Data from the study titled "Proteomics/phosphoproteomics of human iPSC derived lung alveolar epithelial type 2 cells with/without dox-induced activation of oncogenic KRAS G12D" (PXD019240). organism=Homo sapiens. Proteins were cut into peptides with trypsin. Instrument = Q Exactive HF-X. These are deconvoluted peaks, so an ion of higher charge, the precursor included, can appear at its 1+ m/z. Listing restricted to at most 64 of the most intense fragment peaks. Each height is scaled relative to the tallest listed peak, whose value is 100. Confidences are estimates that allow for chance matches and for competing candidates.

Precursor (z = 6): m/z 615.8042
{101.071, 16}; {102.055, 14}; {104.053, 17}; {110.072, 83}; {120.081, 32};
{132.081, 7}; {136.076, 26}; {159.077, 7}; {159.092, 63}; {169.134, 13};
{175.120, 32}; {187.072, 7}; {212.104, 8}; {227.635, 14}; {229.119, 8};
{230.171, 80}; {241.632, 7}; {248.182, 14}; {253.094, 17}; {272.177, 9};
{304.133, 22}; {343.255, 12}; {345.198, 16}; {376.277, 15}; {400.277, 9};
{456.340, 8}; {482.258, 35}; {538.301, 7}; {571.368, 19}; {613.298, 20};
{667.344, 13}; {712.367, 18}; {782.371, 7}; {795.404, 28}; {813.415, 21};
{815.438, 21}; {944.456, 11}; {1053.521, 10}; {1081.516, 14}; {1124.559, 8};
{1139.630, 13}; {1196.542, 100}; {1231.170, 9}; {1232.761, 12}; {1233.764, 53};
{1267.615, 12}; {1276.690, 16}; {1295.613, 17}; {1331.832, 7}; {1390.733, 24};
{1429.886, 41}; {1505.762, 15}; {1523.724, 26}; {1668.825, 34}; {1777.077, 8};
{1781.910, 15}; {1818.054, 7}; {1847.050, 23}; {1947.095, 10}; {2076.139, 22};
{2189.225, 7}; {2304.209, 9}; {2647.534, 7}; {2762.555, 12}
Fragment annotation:
ion	m/z
b8	1196.542
immonium H	110.072
cleaved tag	230.171
immonium W	159.092
b2	482.258
y11	1668.825
y1	175.120
b5-H2O	795.404
b11	1523.724
immonium Y	136.076
y9	1390.733
b5	813.415
b3	613.298
b4	712.367
immonium M	104.053
internal-HD	253.094
b9	1295.613
immonium Q	101.071
b1	345.198
y8	1276.690
y12	1781.910
y10	1505.762
immonium E	102.055
b7	1081.516
y7	1139.630
y5	667.344
a9	1267.615
b6	944.456
a7	1053.521
internal-LD	229.119
b2²⁺	241.632
y6	782.371
y4	538.301
internal-DA-CO	159.077
internal-DA	187.072
Rank 1: (tmt)-DHMVTMHDVLDAQWLYDNHK(tmt)DESYLR
Conf.: very strong
Modifications: a TMT 6/10/11-plex tag on the N-terminus and a TMT 6/10/11-plex tag on K20 | Chemical formula: C157[13C]8H247N41[15N]2O49S2 | Monoisotopic mass: 3688.7808 Da | Matched intensity: 66% | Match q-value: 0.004 | Observed mass: 3688.782 Da